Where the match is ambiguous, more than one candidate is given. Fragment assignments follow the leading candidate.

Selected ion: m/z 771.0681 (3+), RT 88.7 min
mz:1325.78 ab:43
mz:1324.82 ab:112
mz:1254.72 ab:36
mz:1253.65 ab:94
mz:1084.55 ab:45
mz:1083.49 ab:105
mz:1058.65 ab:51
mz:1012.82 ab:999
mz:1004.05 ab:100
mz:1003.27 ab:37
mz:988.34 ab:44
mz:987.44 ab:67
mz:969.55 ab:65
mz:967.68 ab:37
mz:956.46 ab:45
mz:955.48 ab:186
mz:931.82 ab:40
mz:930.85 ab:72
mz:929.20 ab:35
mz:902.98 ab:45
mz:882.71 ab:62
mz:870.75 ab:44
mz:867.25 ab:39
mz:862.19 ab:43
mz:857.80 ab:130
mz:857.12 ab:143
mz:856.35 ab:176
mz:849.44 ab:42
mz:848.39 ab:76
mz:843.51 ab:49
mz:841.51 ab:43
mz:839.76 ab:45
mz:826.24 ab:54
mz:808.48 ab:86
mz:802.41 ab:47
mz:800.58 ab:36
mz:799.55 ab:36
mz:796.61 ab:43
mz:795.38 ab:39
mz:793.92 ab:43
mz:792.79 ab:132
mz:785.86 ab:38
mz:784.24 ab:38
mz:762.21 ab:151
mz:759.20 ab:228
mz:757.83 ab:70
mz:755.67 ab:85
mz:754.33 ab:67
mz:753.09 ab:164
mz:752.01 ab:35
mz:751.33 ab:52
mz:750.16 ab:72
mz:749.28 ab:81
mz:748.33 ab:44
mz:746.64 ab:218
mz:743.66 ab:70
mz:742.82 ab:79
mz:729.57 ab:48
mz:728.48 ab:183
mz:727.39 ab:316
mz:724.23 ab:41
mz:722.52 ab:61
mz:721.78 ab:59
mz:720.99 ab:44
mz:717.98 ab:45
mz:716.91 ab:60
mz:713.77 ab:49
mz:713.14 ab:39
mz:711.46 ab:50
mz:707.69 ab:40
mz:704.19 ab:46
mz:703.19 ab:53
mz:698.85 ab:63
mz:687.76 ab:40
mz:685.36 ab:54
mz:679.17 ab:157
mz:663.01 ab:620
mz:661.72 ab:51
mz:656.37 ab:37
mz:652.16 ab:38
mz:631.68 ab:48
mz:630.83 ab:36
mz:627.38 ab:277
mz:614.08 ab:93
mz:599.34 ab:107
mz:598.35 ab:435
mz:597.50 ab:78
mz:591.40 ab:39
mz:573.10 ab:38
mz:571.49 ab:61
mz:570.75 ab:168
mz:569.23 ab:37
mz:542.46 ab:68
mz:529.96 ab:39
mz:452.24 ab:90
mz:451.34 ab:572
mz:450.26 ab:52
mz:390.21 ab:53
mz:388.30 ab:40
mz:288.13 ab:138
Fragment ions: 451.34 = y1+, 598.35 = y2+, 727.39 = y3+, 856.35 = y4+, 987.44 = y5+, 1058.65 = y6+, 955.48 = b5+, 1083.49 = b7+, 570.75 = b8++, 1253.65 = b9+, 627.38 = b9++, 1324.82 = b10+, 663.01 = b10++, 792.79 = b12++, 857.80 = b13++, 969.55 = y5-H2O+, 614.08 = b10-H3PO4++, 685.36 = a3+, 679.17 = y10++ or b11-H3PO4++, 808.48 = b13-H3PO4++ or b4-H2O+, 452.24 = y1+ isotope, 599.34 = y2+ isotope, 956.46 = b5+ isotope, 988.34 = y5+ isotope, 1084.55 = b7+ isotope, 1254.72 = b9+ isotope, 1325.78 = b10+ isotope
Proposed peptide: [TMTpro]-QLS[Phospho]LEGAGLAMEEFK[TMTpro]
Est. probability: 99%
Precursor error: -0.1 ppm
Bond coverage: 9 of 14
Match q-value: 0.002
Protein's organism: Mus musculus
Neutral mass: 2310.182 Da
Residues the ladder does not order: Q1-E5, G6-A7

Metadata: Origin (species): Mus musculus. Sample details: strain: Collaborative Cross strains (mixed in multiplex); material: kidney; treatment: fasted 6 hours; extract: Fe-NTA phosphopeptide enrichment; multiplexed samples: male and female mice of 58 Collaborative Cross strains plus pooled reference. The proteins had been digested by Lys-C. Fragmentation was carried out by CID. Fragment masses are of low resolution, good to about 0.5 m/z.